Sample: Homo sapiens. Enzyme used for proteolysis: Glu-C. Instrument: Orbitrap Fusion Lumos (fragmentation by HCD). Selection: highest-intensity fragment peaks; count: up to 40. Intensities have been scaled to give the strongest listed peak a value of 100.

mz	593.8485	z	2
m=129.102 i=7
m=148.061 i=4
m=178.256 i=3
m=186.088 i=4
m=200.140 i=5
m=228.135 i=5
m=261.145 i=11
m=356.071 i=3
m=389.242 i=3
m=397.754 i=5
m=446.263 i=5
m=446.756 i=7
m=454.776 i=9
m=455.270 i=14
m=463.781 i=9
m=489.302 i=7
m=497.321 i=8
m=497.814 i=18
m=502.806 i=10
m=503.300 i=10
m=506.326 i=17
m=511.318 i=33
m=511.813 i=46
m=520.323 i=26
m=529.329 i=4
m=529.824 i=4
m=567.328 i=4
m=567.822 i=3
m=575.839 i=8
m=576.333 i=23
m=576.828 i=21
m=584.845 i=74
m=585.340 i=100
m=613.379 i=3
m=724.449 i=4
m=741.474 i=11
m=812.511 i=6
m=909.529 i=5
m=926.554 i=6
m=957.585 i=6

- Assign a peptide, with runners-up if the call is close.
  QTKRVKANLE
Est. probability: 99%

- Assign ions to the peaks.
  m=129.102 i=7 n/a
m=148.061 i=4 y1
m=178.256 i=3 n/a
m=186.088 i=4 internal AN
m=200.140 i=5 internal KA
m=228.135 i=5 internal NL
m=261.145 i=11 y2
m=356.071 i=3 n/a
m=389.242 i=3 n/a
m=397.754 i=5 b7-H2O^2
m=446.263 i=5 n/a
m=446.756 i=7 n/a
m=454.776 i=9 b8-H2O^2
m=455.270 i=14 b8-NH3^2
m=463.781 i=9 b8^2
m=489.302 i=7 n/a
m=497.321 i=8 n/a
m=497.814 i=18 n/a
m=502.806 i=10 n/a
m=503.300 i=10 n/a
m=506.326 i=17 n/a
m=511.318 i=33 b9-H2O^2
m=511.813 i=46 b9-NH3^2
m=520.323 i=26 b9^2
m=529.329 i=4 n/a
m=529.824 i=4 y9^2
m=567.328 i=4 n/a
m=567.822 i=3 n/a
m=575.839 i=8 n/a
m=576.333 i=23 n/a
m=576.828 i=21 n/a
m=584.845 i=74 prec-H2O^2
m=585.340 i=100 prec-NH3^2
m=613.379 i=3 b5
m=724.449 i=4 b6-NH3
m=741.474 i=11 b6
m=812.511 i=6 b7
m=909.529 i=5 b8-NH3
m=926.554 i=6 b8
m=957.585 i=6 y8

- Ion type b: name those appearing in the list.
  b5, b6, b7, b8 and b9.

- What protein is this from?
  Myosin-9 (MYH9, P35579), residues 1207 to 1216.